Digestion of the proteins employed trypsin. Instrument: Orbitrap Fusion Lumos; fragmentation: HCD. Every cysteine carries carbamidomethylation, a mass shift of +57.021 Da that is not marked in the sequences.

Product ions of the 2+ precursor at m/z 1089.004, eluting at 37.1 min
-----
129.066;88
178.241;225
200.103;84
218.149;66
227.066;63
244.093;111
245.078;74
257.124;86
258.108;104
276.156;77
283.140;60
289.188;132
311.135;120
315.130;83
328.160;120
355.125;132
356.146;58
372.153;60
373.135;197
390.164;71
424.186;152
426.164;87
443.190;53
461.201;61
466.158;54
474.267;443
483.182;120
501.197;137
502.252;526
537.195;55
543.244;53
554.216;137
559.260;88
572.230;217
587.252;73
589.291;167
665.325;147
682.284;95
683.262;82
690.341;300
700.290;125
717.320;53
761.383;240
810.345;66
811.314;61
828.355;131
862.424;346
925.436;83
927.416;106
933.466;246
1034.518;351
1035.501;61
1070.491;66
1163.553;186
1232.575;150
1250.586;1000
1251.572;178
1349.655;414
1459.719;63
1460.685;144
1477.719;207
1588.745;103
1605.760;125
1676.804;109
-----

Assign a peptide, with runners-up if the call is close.
GAEDQAQQVSETATATDGQAAK
P(correct): 99%

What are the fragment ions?
1250.586 = y13; 474.267 = y5; 1349.655 = y14; 1034.518 = y11; 862.424 = y9; 690.341 = y7; 933.466 = y10; 761.383 = y8; 572.230 = b6; 1477.719 = y15; 373.135 = b4; 1163.553 = y12; 589.291 = y6; 1232.575 = y13-H2O; 1460.685 = y15-NH3; 501.197 = b5; 554.216 = b6-H2O; 289.188 = y3; 355.125 = b4-H2O; 828.355 = b8; 700.290 = b7; 1605.760 = y16; 483.182 = b5-H2O; 328.160 = QAQ internal; 244.093 = DQ internal; 1676.804 = y17; 927.416 = b9; 258.108 = b3; 1588.745 = y16-NH3; 682.284 = b7-H2O; 129.066 = b2; 257.124 = QQ internal; 200.103 = QA internal; 315.130 = DQA internal; 683.262 = b7-NH3; 245.078 = ED internal; 218.149 = y2; 810.345 = b8-H2O; 1459.719 = y15-H2O; 227.066 = ED-H2O internal; 811.314 = b8-NH3; 372.153 = DGQA internal; 443.190 = DQAQ internal